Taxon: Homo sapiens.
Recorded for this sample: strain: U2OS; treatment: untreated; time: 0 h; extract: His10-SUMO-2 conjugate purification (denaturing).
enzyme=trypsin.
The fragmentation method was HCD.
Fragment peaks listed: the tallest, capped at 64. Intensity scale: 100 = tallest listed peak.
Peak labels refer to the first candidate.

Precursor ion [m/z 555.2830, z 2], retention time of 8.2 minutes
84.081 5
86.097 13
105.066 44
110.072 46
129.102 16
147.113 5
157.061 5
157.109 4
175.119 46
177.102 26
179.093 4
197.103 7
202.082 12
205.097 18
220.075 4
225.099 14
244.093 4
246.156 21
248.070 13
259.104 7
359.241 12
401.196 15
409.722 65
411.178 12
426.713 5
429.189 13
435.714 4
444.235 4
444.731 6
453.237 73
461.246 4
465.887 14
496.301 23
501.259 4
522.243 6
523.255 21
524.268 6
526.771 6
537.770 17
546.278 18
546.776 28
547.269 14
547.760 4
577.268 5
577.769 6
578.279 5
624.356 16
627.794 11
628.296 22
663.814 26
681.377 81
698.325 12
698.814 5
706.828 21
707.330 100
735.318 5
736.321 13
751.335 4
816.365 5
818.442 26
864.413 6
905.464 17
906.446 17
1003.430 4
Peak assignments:
86.097,imm L/I
110.072,imm H
157.109,y1-H2O
175.119,y1
177.102,a2
197.103,int SH-CO
205.097,b2
225.099,int SH
246.156,y2
359.241,y3
401.196,a4
409.722,y7^2+
411.178,b4-H2O
429.189,b4
444.235,y8-H2O^2+
444.731,y8-NH3^2+
453.237,y8^2+
496.301,y4
526.771,y9^2+
546.278,precursor-H2O^2+
546.776,precursor-NH3^2+
624.356,y5
681.377,y6
751.335,b7
818.442,y7
864.413,b8
905.464,y8
Leading candidate: GFSHGQHLAR - 0.99
Molecular formula: C48H72N18O13 | Monoisotopic mass: 1108.5526 Da | Precursor error: -1.1 ppm | Share of listed intensity explained: 57% | Backbone bonds with an ion: 9 of 9 | From protein: Zinc finger protein 467 (ZNF467, Q7Z7K2) | Protein positions: 439-448 | Organism: Homo sapiens | Measured neutral mass: 1108.551 Da